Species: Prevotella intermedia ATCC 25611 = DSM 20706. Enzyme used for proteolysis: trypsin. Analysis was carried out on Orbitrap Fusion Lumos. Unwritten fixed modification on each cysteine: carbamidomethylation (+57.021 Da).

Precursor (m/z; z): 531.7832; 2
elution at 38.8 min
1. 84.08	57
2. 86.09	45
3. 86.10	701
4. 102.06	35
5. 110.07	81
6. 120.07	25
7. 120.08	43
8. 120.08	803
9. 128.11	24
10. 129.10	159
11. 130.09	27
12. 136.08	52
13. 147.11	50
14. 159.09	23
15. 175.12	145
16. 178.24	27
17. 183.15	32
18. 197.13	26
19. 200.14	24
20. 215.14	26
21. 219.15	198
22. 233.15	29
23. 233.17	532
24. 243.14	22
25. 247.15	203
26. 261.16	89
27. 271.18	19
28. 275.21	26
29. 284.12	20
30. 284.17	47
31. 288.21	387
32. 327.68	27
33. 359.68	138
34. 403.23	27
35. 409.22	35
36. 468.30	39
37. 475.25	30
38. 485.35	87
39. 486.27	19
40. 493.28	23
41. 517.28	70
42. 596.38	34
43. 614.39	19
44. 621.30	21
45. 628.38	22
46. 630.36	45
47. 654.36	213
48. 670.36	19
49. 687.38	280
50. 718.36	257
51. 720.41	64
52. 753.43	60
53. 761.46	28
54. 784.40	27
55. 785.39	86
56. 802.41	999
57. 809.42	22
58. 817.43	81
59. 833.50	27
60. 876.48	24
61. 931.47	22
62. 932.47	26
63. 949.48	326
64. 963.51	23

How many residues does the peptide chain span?
It contains 9 residues.

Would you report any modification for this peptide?
Nope.

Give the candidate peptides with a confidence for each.
IFDGLNDIR, 99%

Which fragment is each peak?
- 86.10: imm L/I
- 120.08: imm F
- 175.12: y1
- 233.17: a2
- 261.16: b2
- 271.18: y2-NH3
- 288.21: y2
- 403.23: y3
- 475.25: y8++
- 517.28: y4
- 630.36: y5
- 670.36: y6-NH3
- 687.38: y6
- 784.40: y7-H2O
- 785.39: y7-NH3
- 802.41: y7
- 931.47: y8-H2O
- 949.48: y8